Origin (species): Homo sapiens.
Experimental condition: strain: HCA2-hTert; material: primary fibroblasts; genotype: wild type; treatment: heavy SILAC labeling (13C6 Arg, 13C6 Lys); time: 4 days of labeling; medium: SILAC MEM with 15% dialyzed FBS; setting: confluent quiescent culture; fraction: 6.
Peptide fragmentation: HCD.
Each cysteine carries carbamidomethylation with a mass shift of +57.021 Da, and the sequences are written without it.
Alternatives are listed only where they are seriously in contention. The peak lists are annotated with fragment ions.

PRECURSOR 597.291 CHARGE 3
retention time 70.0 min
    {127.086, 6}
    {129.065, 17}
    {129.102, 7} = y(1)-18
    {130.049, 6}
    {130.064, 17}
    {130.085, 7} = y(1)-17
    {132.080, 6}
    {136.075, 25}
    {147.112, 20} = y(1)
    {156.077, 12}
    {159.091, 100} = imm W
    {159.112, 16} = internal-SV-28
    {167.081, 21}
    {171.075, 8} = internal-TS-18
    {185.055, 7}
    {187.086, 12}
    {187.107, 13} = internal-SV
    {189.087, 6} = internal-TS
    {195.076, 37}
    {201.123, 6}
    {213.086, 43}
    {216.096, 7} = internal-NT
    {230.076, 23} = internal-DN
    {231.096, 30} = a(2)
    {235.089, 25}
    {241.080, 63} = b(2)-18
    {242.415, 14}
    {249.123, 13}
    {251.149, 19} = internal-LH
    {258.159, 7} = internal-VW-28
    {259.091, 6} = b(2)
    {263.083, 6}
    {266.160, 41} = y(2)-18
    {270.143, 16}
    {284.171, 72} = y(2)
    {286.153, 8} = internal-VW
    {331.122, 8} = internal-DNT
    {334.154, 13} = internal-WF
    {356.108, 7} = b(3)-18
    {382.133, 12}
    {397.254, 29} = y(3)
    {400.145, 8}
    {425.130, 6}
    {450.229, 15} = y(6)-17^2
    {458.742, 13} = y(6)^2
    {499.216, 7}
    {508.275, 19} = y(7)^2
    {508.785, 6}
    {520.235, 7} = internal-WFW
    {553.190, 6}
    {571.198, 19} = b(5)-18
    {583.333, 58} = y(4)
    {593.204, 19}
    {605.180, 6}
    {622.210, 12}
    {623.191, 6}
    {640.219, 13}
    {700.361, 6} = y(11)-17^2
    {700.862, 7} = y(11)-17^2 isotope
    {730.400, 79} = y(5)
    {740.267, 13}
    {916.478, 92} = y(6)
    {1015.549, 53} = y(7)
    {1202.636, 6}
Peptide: EEDNTSVVWFWLHK - 99%
Modified residues: none
Chemical formula: C84H116N20O24
Measured neutral mass: 1788.851 Da
Order not fixed by the main ion series: D3-V7